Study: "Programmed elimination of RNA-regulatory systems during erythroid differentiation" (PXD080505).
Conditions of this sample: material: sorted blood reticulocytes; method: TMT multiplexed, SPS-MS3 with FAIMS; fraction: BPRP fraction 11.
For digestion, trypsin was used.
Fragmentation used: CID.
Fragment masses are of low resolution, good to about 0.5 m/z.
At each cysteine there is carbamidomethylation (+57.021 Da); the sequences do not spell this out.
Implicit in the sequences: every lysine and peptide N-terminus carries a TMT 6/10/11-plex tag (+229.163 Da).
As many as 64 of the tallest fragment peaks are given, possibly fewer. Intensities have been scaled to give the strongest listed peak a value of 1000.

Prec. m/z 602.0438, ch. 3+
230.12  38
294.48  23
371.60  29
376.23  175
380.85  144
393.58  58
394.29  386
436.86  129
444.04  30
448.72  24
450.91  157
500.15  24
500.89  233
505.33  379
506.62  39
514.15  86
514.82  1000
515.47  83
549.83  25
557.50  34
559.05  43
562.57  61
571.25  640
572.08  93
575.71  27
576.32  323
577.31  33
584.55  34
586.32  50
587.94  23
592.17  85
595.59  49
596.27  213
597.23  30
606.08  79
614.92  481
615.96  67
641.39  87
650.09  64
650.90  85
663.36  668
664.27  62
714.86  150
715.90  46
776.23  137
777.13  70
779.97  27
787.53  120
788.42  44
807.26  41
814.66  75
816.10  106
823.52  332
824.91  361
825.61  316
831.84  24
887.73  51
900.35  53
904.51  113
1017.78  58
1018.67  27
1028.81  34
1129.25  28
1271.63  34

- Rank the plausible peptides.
  KAELQLSAEK (confidence 0.99)

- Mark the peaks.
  [(376.23, "y1+"), (394.29, "b3++"), (450.91, "b4++"), (505.33, "y2+"), (514.82, "b5++"), (571.25, "b6++"), (576.32, "y3+"), (577.31, "y3+ isotope"), (596.27, "p-H2O+++"), (614.92, "b7++"), (641.39, "b2-NH3+ or b8-H2O++"), (650.90, "b8++"), (663.36, "y4+"), (664.27, "y4+ isotope"), (714.86, "b9++"), (787.53, "b3+"), (788.42, "b3+ isotope"), (904.51, "y6+")]